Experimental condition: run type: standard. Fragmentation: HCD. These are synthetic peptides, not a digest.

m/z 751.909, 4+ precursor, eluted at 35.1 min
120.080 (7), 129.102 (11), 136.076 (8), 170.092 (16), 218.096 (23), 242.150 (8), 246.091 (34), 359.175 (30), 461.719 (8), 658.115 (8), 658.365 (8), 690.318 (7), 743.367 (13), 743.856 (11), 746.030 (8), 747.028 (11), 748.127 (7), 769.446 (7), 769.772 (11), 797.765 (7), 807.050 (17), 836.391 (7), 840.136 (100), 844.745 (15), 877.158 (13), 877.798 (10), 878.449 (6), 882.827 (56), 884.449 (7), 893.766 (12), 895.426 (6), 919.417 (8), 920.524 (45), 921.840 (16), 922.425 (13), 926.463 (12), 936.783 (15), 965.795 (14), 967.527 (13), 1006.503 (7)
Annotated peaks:
y1-H2O: 129.102
a2: 218.096
y5-H2O++: 242.150
b2: 246.091
b3: 359.175
y22+++: 769.446
y24+++: 840.136
y25+++: 882.827
y26+++: 920.524
Interpretation: NMIQPDAEQRPSAAALARNTVLRPSLGK [toss-up, 60%]
Observed mass: 3003.607 Da